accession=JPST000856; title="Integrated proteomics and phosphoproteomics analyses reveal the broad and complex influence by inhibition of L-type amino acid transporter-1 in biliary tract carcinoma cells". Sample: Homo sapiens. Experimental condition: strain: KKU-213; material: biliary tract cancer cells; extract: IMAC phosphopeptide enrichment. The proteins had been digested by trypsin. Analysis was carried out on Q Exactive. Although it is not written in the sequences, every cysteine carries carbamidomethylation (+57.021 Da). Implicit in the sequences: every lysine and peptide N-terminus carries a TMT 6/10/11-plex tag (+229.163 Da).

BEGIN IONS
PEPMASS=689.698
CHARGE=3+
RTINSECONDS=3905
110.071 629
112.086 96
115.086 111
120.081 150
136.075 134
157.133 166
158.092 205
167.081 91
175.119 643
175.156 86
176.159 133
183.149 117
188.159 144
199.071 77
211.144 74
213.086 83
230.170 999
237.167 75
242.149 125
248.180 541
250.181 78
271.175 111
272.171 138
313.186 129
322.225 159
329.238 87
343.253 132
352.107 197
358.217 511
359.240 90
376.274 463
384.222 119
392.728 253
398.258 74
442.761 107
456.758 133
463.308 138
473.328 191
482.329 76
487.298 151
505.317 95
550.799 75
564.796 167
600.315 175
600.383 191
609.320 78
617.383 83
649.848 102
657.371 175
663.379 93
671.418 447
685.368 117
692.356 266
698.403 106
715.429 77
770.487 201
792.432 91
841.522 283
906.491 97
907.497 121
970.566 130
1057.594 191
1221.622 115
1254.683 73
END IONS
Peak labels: [(112.086, "R-NH3 immonium"), (158.092, "y1-NH3"), (175.119, "y1"), (230.170, "whole tag"), (242.149, "int(IQ)"), (250.181, "b2++"), (271.175, "y2-NH3"), (313.186, "int(AIQ)"), (343.253, "b1"), (358.217, "b4++"), (359.240, "y3"), (384.222, "int(AIQA)"), (392.728, "b5-H3PO4++"), (456.758, "b6-H3PO4++"), (482.329, "b2-NH3"), (487.298, "y4"), (564.796, "b8-H3PO4++"), (600.315, "b9-H3PO4++"), (600.383, "y5"), (649.848, "b10-H3PO4++"), (671.418, "y6"), (685.368, "b11-H3PO4++"), (698.403, "b4-NH3"), (715.429, "b4"), (770.487, "y7"), (841.522, "y8"), (970.566, "y9"), (1057.594, "y10"), (1254.683, "y12-H3PO4")]
Sequences that fit:
1. LRTDS[Phospho]QSEAVAIQAIR [0.99]
Modified residues: phosphorylation on S5; Molecular formula: C81[13C]4H149N25[15N]O31P; Monoisotopic mass: 2066.0724 Da; Intensity explained: 53%; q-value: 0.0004; Protein match: Arf-GAP with GTPase, ANK repeat and PH domain-containing protein 2 (AGAP2, Q99490); Residues: 923-938; Species: Homo sapiens; Observed mass: 2066.072 Da; Order taken from the database: T3-D4, S5-Q6, A14-I15